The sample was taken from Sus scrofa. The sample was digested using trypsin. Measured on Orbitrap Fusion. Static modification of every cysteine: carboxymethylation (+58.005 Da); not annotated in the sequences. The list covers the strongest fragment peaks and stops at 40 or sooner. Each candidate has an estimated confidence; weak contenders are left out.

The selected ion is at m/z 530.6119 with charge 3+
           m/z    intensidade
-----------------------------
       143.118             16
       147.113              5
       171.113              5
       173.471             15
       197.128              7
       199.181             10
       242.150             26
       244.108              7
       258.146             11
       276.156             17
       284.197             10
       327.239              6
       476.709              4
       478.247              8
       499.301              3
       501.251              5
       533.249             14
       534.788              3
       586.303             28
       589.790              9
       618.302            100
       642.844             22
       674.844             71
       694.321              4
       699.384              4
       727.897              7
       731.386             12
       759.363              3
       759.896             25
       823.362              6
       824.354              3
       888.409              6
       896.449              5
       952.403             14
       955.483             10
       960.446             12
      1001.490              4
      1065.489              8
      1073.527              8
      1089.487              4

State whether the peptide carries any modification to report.
Yes; oxidation on M10.

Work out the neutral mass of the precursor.
With 1.00728 as the proton mass, (m/z − 1.00728) × 3 = 1588.814 Da.

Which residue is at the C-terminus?
K = lysine.

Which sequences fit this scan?
AGLLGLLEEM[Oxidation]RDEK
Conf.: confident, 99%
Other contenders: -

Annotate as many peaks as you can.
147.113 (y1+); 276.156 (y2+); 694.321 (y5+); 823.362 (y6+); 952.403 (y7+); 476.709 (y7++); 1065.489 (y8+); 533.249 (y8++); 589.790 (y9++); 618.302 (y10++); 674.844 (y11++); 731.386 (y12++); 759.896 (y13++); 242.150 (b3+); 258.146 (y2-H2O+); 759.363 (y6-CH4SO+); 888.409 (y7-CH4SO+); 1001.490 (y8-CH4SO+); 501.251 (y8-CH4SO++); 586.303 (y10-CH4SO++); 642.844 (y11-CH4SO++); 699.384 (y12-CH4SO++); 727.897 (y13-CH4SO++); 143.118 (internal GL-CO); 171.113 (internal GL); 284.197 (internal GLL)

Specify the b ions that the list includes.
b3.

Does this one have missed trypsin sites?
n = 1; after R11.